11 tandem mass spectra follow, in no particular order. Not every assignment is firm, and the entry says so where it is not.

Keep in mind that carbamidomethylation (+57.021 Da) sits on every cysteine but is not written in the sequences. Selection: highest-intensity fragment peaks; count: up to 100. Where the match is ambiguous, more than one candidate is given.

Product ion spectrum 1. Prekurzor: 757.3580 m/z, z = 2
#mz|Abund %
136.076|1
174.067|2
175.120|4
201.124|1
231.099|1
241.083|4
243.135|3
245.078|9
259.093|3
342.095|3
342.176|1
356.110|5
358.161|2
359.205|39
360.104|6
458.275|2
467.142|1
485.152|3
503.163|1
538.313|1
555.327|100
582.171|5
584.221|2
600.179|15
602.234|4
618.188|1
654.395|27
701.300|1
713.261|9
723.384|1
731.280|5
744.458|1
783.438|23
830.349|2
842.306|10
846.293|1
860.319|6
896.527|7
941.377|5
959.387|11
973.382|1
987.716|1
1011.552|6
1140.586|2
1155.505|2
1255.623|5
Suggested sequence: EEDEDLEVPVPSR, probability 0.99
Calculated monoisotopic mass: 1512.6944 Da
Ion assignments:
| m/z | ion |
|---|---|
| 175.120 | y_1 +R |
| 359.205 | y_3 +PS |
| 458.275 | y_4 +V |
| 555.327 | y_5 +P |
| 654.395 | y_6 +V |
| 783.438 | y_7 +E |
| 896.527 | y_8 +L |
| 1011.552 | y_9 +D |
| 1140.586 | y_10 +E |
| 1255.623 | y_11 +D |
| 259.093 | b_2 +EE |
| 503.163 | b_4 +DE |
| 618.188 | b_5 +D |
| 731.280 | b_6 +L |
| 860.319 | b_7 +E |
| 959.387 | b_8 +V |
| 1155.505 | b_10 +PV |
| 342.176 | y_3-NH3 |
| 241.083 | b_2-H2O |
| 356.110 | b_3-H2O |
| 485.152 | b_4-H2O |
| 600.179 | b_5-H2O |
| 713.261 | b_6-H2O |
| 842.306 | b_7-H2O |
| 941.377 | b_8-H2O |
| 231.099 | a_2 |
| 243.135 | int(LE) |
| 245.078 | int(ED) |
| 342.095 | int(DED-H2O) |
| 358.161 | int(EDL) |
| 360.104 | int(DED) |

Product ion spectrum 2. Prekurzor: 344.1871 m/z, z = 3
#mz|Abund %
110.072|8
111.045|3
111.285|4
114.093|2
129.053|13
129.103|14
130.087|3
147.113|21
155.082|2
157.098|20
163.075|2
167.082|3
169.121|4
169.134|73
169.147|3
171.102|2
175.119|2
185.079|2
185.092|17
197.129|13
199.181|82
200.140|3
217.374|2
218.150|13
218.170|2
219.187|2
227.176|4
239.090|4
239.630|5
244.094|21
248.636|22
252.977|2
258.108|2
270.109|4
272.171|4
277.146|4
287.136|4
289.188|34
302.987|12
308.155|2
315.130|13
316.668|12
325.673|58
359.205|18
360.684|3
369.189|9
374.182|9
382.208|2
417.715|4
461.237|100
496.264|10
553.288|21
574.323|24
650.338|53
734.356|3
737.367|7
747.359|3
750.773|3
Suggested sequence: PVPSPGHSPR, probability 0.99
Calculated monoisotopic mass: 1029.5356 Da
Ion assignments:
| m/z | ion |
|---|---|
| 175.119 | y_1 +R |
| 272.171 | y_2 +P |
| 359.205 | y_3 +S |
| 496.264 | y_4 +H |
| 248.636 | y_4++ |
| 553.288 | y_5 +G |
| 277.146 | y_5++ |
| 650.338 | y_6 +P |
| 325.673 | y_6++ |
| 737.367 | y_7 +S |
| 369.189 | y_7++ |
| 417.715 | y_8++ +P |
| 197.129 | b_2 +PV |
| 171.102 | y_3-H2O++ |
| 239.630 | y_4-H2O++ |
| 316.668 | y_6-H2O++ |
| 169.134 | a_2 |
| 155.082 | int(PG) |
| 157.098 | int(PS-CO) |
| 167.082 | int(PS-H2O) |
| 185.092 | int(PS) |
| 110.072 | Imm-H |

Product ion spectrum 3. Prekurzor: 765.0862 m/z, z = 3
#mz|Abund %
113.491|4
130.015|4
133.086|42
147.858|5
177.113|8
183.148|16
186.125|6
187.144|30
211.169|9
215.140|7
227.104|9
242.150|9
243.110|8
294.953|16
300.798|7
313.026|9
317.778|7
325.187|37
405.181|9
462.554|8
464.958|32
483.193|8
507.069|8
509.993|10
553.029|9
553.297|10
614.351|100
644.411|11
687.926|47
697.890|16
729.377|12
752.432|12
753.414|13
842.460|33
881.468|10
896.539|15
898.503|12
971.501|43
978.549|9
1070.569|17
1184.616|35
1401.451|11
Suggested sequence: TINQSLLQPLNVEIDPEIQK as its M+1 isotope, probability 0.90
Calculated monoisotopic mass: 2291.2373 Da
Ion assignments:
| m/z | ion |
|---|---|
| 614.351 | y_5 |
| 729.377 | y_6 +D |
| 842.460 | y_7 +I |
| 971.501 | y_8 +E |
| 1070.569 | y_9 +V |
| 1184.616 | y_10 +N |
| 697.890 | y_12++ +PL |
| 215.140 | b_2 +TI |
| 898.503 | b_8 |
| 752.432 | b_7-H2O |
| 753.414 | b_7-NH3 |
| 881.468 | b_8-NH3 |
| 187.144 | a_2 |
| 227.104 | int(PE) |
| 242.150 | int(LQ) |
| 243.110 | int(NQ) |
| 325.187 | int(PLN) |
| 553.297 | int(PLNVE) |

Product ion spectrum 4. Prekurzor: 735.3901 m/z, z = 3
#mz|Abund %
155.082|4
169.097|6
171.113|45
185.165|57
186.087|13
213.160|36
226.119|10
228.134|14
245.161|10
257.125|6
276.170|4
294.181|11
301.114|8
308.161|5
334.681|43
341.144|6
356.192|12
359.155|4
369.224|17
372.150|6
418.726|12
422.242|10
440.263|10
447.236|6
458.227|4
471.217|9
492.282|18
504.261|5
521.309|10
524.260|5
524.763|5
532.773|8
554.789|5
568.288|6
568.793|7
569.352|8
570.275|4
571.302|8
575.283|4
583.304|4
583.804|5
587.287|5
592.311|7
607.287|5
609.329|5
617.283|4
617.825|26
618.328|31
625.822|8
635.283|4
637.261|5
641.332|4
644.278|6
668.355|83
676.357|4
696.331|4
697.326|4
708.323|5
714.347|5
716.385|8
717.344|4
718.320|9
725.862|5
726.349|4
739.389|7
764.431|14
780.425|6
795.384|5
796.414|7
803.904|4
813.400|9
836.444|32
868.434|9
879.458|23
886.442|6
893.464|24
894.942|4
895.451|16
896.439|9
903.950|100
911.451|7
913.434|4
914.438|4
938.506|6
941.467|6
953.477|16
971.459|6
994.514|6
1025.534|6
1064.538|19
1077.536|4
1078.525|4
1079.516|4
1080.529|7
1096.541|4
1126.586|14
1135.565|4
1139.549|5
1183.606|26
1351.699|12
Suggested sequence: GKIVAERPGTNSTGPAPMAPPR, probability 0.99
Calculated monoisotopic mass: 2203.1532 Da
Ion assignments:
| m/z | ion |
|---|---|
| 369.224 | y_3 +PPR |
| 440.263 | y_4 +A |
| 571.302 | y_5 +M |
| 668.355 | y_6 +P |
| 334.681 | y_6++ |
| 739.389 | y_7 +A |
| 836.444 | y_8 +P |
| 418.726 | y_8++ |
| 893.464 | y_9 +G |
| 447.236 | y_9++ |
| 994.514 | y_10 +T |
| 725.862 | y_15++ |
| 803.904 | y_16++ +R |
| 868.434 | y_17++ +E |
| 903.950 | y_18++ +A |
| 953.477 | y_19++ +V |
| 716.385 | y_21+++ +KI |
| 717.344 | y_15-NH3++ |
| 894.942 | y_18-H2O++ |
| 169.097 | b_2-NH3 |
| 1351.699 | b_14-NH3 |
| 676.357 | b_14-NH3++ |
| 226.119 | int(GPA) |

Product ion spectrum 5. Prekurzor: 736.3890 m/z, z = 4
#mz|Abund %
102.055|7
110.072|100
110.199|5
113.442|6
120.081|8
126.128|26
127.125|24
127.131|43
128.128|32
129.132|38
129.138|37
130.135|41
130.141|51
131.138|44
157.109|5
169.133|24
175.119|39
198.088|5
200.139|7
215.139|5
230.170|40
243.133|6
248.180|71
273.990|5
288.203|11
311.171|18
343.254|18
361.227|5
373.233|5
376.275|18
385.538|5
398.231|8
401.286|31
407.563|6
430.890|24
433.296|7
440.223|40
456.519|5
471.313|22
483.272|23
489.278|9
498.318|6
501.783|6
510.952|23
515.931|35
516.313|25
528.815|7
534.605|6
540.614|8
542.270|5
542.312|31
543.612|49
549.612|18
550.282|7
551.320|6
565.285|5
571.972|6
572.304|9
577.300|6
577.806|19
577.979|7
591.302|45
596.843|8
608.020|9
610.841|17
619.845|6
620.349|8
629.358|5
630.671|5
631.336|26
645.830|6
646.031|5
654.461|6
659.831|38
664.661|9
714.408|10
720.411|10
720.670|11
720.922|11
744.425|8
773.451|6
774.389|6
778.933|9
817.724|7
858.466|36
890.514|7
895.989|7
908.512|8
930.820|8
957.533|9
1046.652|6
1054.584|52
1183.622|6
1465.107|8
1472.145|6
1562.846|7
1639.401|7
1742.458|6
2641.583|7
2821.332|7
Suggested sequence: [Gln->pyro-Glu]-QRDRSSSAPNVHINTIEPVNIDDLIR, probability 0.90
Calculated monoisotopic mass: 2941.5006 Da
Ion assignments:
| m/z | ion |
|---|---|
| 175.119 | y_1 +R |
| 288.203 | y_2 +I |
| 401.286 | y_3 +L |
| 516.313 | y_4 +D |
| 631.336 | y_5 +D |
| 744.425 | y_6 +I |
| 858.466 | y_7 +N |
| 957.533 | y_8 +V |
| 1054.584 | y_9 +P |
| 1183.622 | y_10 +E |
| 549.612 | b_15+++ |
| 157.109 | y_1-H2O |
| 311.171 | int(PNV) |
| 102.055 | Imm-E |
| 110.072 | Imm-H |

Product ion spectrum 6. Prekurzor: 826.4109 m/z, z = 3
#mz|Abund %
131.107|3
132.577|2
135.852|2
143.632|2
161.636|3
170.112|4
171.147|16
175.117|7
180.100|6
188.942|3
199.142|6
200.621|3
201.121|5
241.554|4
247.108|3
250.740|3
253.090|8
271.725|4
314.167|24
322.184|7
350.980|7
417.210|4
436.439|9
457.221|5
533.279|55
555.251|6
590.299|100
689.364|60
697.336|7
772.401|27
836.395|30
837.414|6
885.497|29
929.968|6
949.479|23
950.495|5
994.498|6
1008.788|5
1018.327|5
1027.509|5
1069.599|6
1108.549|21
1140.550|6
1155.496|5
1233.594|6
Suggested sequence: RSGHNTRGTGSSSSGVLM[Oxidation]VGPNFR, probability 0.90
Calculated monoisotopic mass: 2476.1990 Da
Ion assignments:
| m/z | ion |
|---|---|
| 175.117 | y_1 +R |
| 322.184 | y_2 +F |
| 533.279 | y_4 +PN |
| 590.299 | y_5 +G |
| 689.364 | y_6 +V |
| 836.395 | y_7 +M[Oxidation] |
| 949.479 | y_8 +L |
| 772.401 | y_7-CH4SO |
| 247.108 | int(M[Oxidation]V) |
| 417.210 | int(GVLM[Oxidation]) |

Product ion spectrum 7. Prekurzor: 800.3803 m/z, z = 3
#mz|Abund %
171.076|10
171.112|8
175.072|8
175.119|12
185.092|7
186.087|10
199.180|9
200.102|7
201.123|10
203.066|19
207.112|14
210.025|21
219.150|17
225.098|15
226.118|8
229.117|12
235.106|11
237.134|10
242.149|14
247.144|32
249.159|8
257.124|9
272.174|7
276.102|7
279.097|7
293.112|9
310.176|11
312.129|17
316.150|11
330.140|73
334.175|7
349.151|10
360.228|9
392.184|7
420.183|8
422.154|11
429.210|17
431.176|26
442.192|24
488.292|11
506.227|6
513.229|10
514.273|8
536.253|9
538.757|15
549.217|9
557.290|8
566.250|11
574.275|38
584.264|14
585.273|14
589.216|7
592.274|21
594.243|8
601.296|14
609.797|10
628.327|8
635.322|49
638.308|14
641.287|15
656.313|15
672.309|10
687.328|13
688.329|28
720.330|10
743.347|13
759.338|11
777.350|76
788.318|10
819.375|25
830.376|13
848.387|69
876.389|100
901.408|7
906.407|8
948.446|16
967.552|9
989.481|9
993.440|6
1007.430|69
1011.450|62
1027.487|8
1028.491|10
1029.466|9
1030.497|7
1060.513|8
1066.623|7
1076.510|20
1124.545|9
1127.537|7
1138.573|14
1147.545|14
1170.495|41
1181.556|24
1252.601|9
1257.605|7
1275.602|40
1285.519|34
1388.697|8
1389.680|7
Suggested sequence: VFLQM[Oxidation]PSEQAAGLYAGQYVHSS, probability 0.99
Calculated monoisotopic mass: 2398.1263 Da
Ion assignments:
| m/z | ion |
|---|---|
| 330.140 | y_3 +HSS |
| 429.210 | y_4 +V |
| 592.274 | y_5 +Y |
| 720.330 | y_6 +Q |
| 777.350 | y_7 +G |
| 848.387 | y_8 +A |
| 1011.450 | y_9 +Y |
| 506.227 | y_9++ |
| 1124.545 | y_10 +L |
| 1181.556 | y_11 +G |
| 1252.601 | y_12 +A |
| 247.144 | b_2 +VF |
| 360.228 | b_3 +L |
| 488.292 | b_4 +Q |
| 635.322 | b_5 +M[Oxidation] |
| 948.446 | b_8 +PSE |
| 1076.510 | b_9 +Q |
| 1147.545 | b_10 +A |
| 1275.602 | b_12 +AG |
| 1388.697 | b_13 +L |
| 175.072 | y_2-H2O |
| 312.129 | y_3-H2O |
| 759.338 | y_7-H2O |
| 830.376 | y_8-H2O |
| 993.440 | y_9-H2O |
| 1257.605 | b_12-H2O |
| 219.150 | a_2 |
| 200.102 | int(AAG) |
| 242.149 | int(AGL) |
| 257.124 | int(AGQ) |
| 334.175 | int(GLY) |
| 349.151 | int(GQY) |
| 442.192 | int(PSEQ) |
| 513.229 | int(PSEQA) |
| 536.253 | int(FLQM[Oxidation]) |
| 584.264 | int(PSEQAA) |

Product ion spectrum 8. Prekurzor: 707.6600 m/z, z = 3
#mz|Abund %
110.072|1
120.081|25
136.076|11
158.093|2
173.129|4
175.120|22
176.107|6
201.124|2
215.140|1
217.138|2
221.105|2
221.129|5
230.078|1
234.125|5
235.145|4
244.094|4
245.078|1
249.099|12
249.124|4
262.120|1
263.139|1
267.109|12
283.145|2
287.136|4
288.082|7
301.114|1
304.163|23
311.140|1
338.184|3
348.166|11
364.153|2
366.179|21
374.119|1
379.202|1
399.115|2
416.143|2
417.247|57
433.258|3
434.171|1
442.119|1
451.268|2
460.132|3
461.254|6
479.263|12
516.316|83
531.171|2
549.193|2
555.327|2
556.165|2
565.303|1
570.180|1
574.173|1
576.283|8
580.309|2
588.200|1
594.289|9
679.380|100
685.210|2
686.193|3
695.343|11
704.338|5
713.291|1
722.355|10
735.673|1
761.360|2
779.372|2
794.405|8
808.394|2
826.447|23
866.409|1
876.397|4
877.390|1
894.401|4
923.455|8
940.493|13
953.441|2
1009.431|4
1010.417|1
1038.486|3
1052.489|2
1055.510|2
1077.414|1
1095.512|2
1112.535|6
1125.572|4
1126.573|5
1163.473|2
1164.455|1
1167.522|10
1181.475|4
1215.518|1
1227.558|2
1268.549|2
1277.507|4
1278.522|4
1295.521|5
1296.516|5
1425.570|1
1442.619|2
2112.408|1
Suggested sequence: EHVIDQGDDGDNFYVIER, probability 0.99
Calculated monoisotopic mass: 2119.9447 Da
Ion assignments:
| m/z | ion |
|---|---|
| 175.120 | y_1 +R |
| 304.163 | y_2 +E |
| 417.247 | y_3 +I |
| 516.316 | y_4 +V |
| 679.380 | y_5 +Y |
| 826.447 | y_6 +F |
| 940.493 | y_7 +N |
| 1055.510 | y_8 +D |
| 1112.535 | y_9 +G |
| 1227.558 | y_10 +D |
| 267.109 | b_2 +EH |
| 366.179 | b_3 +V |
| 479.263 | b_4 +I |
| 594.289 | b_5 +D |
| 722.355 | b_6 +Q |
| 779.372 | b_7 +G |
| 894.401 | b_8 +D |
| 1009.431 | b_9 +D |
| 1181.475 | b_11 +GD |
| 1295.521 | b_12 +N |
| 158.093 | y_1-NH3 |
| 287.136 | y_2-NH3 |
| 1038.486 | y_8-NH3 |
| 1095.512 | y_9-NH3 |
| 249.099 | b_2-H2O |
| 348.166 | b_3-H2O |
| 461.254 | b_4-H2O |
| 576.283 | b_5-H2O |
| 704.338 | b_6-H2O |
| 761.360 | b_7-H2O |
| 1163.473 | b_11-H2O |
| 1164.455 | b_11-NH3 |
| 1277.507 | b_12-H2O |
| 1425.570 | b_13-NH3 |
| 713.291 | b_13-NH3++ |
| 338.184 | a_3 |
| 451.268 | a_4 |
| 866.409 | a_8 |
| 230.078 | int(DN) |
| 234.125 | int(NF-CO) |
| 235.145 | int(YV-CO) |
| 244.094 | int(DQ) |
| 262.120 | int(NF) |
| 263.139 | int(YV) |
| 283.145 | int(FY-CO) |
| 288.082 | int(GDD) |
| 301.114 | int(DQG) |
| 311.140 | int(FY) |
| 416.143 | int(DQGD) |
| 434.171 | int(GDNF) |
| 110.072 | Imm-H |
| 120.081 | Imm-F |
| 136.076 | Imm-Y |
| 1296.516 | b_12 isotope |

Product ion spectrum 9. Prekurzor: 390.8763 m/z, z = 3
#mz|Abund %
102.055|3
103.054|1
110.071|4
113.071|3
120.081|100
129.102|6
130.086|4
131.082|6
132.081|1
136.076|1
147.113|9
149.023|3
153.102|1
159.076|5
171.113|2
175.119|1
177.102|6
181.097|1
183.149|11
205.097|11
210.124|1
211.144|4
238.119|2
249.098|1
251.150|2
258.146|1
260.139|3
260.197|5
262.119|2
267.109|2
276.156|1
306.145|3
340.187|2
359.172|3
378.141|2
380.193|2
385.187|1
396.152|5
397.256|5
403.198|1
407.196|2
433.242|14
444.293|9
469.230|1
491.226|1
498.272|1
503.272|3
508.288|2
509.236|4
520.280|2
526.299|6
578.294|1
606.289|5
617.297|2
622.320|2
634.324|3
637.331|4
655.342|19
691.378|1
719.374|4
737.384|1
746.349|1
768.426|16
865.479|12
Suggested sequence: FGTPLEEHLK, probability 0.99
Calculated monoisotopic mass: 1169.6081 Da
Ion assignments:
| m/z | ion |
|---|---|
| 147.113 | y_1 +K |
| 260.197 | y_2 +L |
| 397.256 | y_3 +H |
| 526.299 | y_4 +E |
| 655.342 | y_5 +E |
| 768.426 | y_6 +L |
| 865.479 | y_7 +P |
| 433.242 | y_7++ |
| 205.097 | b_2 +FG |
| 306.145 | b_3 +T |
| 403.198 | b_4 +P |
| 129.102 | y_1-H2O |
| 130.086 | y_1-NH3 |
| 508.288 | y_4-H2O |
| 637.331 | y_5-H2O |
| 503.272 | y_9-H2O++ |
| 385.187 | b_4-H2O |
| 498.272 | b_5-H2O |
| 177.102 | a_2 |
| 131.082 | int(GT-CO) |
| 159.076 | int(GT) |
| 183.149 | int(PL-CO) |
| 211.144 | int(PL) |
| 249.098 | int(EH-H2O) |
| 251.150 | int(HL) |
| 267.109 | int(EH) |
| 340.187 | int(PLE) |
| 378.141 | int(EEH-H2O) |
| 380.193 | int(EHL) |
| 396.152 | int(EEH) |
| 469.230 | int(PLEE) |
| 509.236 | int(LEEH) |
| 606.289 | int(PLEEH) |
| 719.374 | int(PLEEHL) |
| 102.055 | Imm-E |
| 110.071 | Imm-H |
| 120.081 | Imm-F |

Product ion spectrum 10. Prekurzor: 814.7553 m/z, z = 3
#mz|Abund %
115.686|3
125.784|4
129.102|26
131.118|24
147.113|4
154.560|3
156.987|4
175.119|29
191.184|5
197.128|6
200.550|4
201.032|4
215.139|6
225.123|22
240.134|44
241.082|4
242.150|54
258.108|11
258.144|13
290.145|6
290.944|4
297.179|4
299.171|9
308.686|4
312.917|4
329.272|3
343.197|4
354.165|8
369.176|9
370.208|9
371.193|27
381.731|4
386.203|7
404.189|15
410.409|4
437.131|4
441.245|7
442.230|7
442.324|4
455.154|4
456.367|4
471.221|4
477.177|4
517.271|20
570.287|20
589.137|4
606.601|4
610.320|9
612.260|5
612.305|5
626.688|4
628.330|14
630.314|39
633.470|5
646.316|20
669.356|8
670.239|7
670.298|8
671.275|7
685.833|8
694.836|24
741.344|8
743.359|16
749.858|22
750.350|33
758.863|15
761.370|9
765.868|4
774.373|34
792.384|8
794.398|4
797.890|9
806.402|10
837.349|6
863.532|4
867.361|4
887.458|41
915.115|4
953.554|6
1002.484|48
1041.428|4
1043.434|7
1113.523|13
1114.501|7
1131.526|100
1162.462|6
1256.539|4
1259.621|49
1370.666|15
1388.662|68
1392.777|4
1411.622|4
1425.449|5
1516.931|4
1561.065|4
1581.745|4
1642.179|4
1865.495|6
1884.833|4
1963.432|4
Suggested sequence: SPTRITRLQ[Deamidated]EKEDLQELNDR, probability 0.70; alternatively SPTRITRLQEKEDLQELNDR as its M+1 isotope, probability 0.25
Ion assignments for the first candidate:
| m/z | ion |
|---|---|
| 175.119 | y_1 +R |
| 290.145 | y_2 +D |
| 404.189 | y_3 +N |
| 517.271 | y_4 +L |
| 646.316 | y_5 +E |
| 774.373 | y_6 +Q |
| 887.458 | y_7 +L |
| 1002.484 | y_8 +D |
| 1131.526 | y_9 +E |
| 1259.621 | y_10 +K |
| 630.314 | y_10++ |
| 1388.662 | y_11 +E |
| 694.836 | y_11++ |
| 1113.523 | y_9-H2O |
| 1114.501 | y_9-NH3 |
| 685.833 | y_11-H2O++ |
| 750.350 | y_12-H2O++ |
| 258.144 | a_3 |
| 197.128 | int(IT-H2O) |
| 215.139 | int(IT) |
| 242.150 | int(LQ) |
| 258.108 | int(QE) |
| 371.193 | int(LQE) |

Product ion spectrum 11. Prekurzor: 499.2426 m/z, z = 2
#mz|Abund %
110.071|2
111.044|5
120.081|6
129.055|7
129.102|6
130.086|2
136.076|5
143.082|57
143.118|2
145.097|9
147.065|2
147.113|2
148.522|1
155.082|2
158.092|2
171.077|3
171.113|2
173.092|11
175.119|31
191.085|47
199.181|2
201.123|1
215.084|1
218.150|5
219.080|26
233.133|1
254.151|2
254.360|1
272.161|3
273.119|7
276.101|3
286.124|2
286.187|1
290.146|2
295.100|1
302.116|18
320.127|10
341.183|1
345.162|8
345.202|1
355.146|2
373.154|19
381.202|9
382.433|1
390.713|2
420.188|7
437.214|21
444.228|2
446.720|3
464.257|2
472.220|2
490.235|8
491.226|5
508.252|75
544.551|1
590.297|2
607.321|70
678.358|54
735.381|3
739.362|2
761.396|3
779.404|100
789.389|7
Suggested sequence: SMTAVAFDR, probability 0.99
Calculated monoisotopic mass: 996.4699 Da
Ion assignments:
| m/z | ion |
|---|---|
| 175.119 | y_1 +R |
| 290.146 | y_2 +D |
| 437.214 | y_3 +F |
| 508.252 | y_4 +A |
| 607.321 | y_5 +V |
| 678.358 | y_6 +A |
| 779.404 | y_7 +T |
| 219.080 | b_2 +SM |
| 320.127 | b_3 +T |
| 490.235 | b_5 +AV |
| 158.092 | y_1-NH3 |
| 273.119 | y_2-NH3 |
| 420.188 | y_3-NH3 |
| 491.226 | y_4-NH3 |
| 590.297 | y_5-NH3 |
| 761.396 | y_7-H2O |
| 381.202 | y_7-H2O++ |
| 446.720 | y_8-H2O++ |
| 302.116 | b_3-H2O |
| 373.154 | b_4-H2O |
| 472.220 | b_5-H2O |
| 191.085 | a_2 |
| 143.118 | int(AV-CO) |
| 145.097 | int(TA-CO) |
| 155.082 | int(TA-H2O) |
| 171.113 | int(AV) |
| 173.092 | int(TA) |
| 254.151 | int(TAV-H2O) |
| 272.161 | int(TAV) |
| 120.081 | Imm-F |

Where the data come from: In terms of species, the sample is from Homo sapiens. Ion dissociation was performed by HCD.